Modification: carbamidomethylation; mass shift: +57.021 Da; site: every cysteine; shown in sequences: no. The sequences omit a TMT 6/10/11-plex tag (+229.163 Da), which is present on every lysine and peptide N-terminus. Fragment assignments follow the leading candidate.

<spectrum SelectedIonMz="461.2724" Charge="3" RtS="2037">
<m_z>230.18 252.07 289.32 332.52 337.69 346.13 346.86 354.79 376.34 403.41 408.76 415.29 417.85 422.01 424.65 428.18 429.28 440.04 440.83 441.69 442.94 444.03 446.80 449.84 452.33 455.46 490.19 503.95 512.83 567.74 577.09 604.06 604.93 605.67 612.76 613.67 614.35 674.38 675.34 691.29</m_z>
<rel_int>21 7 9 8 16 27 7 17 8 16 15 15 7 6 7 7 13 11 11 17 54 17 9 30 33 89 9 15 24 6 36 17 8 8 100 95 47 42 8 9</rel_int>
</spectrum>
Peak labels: 376.34 is y1 +K, 490.19 is y2 +N, 577.09 is y3 +S, 674.38 is y4 +P, 337.69 is y4^2, 354.79 is b4^2, 403.41 is b5^2 +P, 446.80 is b6^2 +S, 503.95 is b7^2 +N, 429.28 is a2, 455.46 is p-H2O^3, 675.34 is y4 iso1
Putative peptide: ARHNPSNK, 0.95
Mods: only the fixed ones; Monoisotopic mass: 1380.7992 Da; Intensity explained: 31%; Backbone bonds with an ion: 4 of 7; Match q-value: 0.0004; From protein: Glutaryl-CoA dehydrogenase, mitochondrial (Gcdh, A6IY64); Organism: Rattus norvegicus; Precursor neutral mass: 1380.795 Da; Order taken from the database: A1-N4

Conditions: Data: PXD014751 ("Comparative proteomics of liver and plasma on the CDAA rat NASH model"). Sample from Rattus norvegicus. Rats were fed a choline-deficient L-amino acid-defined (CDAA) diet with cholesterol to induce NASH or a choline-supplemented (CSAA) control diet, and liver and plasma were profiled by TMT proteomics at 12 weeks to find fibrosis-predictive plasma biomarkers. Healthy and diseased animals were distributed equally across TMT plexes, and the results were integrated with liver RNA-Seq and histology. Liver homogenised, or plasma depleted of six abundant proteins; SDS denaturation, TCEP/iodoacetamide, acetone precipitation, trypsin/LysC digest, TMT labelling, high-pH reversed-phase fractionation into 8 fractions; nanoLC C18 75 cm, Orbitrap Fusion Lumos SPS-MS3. Experimental condition: strain: Han Wistar (RjHan:WI); time: 12 weeks on diet; diet: CDAA and CSAA animals mixed in one TMT plex. Proteins were cut into peptides with trypsin. Fragment spectra were generated by CID and measured on Orbitrap Fusion Lumos. Fragments were measured at unit resolution, so match them within 0.5 m/z.